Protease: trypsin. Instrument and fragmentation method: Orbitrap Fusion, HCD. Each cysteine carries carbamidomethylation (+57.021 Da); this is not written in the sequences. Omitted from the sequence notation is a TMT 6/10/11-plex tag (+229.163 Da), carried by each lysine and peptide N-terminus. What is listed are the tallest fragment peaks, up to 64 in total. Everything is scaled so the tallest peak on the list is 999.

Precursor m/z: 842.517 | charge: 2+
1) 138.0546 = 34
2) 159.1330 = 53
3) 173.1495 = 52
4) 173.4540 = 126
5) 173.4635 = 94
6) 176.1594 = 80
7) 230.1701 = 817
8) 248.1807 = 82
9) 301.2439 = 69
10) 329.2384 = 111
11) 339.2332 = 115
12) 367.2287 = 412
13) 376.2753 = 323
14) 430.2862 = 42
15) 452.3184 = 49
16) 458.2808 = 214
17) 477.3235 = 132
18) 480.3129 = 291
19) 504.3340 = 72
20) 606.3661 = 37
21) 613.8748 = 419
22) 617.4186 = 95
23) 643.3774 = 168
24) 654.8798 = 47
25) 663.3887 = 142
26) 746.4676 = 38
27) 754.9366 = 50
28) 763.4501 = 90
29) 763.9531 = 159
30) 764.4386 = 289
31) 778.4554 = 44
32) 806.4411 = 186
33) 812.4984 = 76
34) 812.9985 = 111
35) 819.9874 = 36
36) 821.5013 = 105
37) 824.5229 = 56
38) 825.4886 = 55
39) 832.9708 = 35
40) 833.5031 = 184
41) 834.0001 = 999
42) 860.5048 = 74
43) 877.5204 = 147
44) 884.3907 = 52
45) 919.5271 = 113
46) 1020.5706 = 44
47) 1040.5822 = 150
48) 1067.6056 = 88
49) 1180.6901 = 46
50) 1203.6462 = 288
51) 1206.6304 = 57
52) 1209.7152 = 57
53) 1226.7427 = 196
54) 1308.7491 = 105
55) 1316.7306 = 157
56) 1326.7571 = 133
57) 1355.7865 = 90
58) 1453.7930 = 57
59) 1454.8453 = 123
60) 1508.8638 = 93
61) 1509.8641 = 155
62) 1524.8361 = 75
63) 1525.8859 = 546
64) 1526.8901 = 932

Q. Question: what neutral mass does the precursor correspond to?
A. The value is 1683.019 Da, the product of (m/z − 1.00728) and 2.

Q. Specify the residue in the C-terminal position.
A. Lysine, symbol K.

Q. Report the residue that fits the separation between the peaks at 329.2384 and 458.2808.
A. Measured gap 129.0424 versus residue mass 129.0426: a match to glutamate (E).

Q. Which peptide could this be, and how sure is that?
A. VEPLRNELQK, probable, 90%

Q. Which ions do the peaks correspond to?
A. whole tag 230.17, a1 301.24, b1 329.24, y1 376.28, a2 430.29, b2 458.28, y2 504.33, y8(2+) 613.87, y3 617.42, b9(2+) 654.88, y4 746.47, b5 824.52, precursor-H2O(2+) 833.50, precursor-NH3(2+) 834.00, y5 860.50, b7 1067.61, b8 1180.69, y8-NH3 1209.72, y8 1226.74, b9 1308.75, y9 1355.79

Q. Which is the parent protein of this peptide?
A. Cytoplasmic dynein 1 heavy chain 1 (DYNC1H1, Q14204), residues 3409 to 3418.

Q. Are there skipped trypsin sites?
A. 1 (after R5).

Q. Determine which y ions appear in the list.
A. y1, y2, y3, y4, y5, y8 and y9.

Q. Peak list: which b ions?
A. b1, b2, b5, b7, b8 and b9.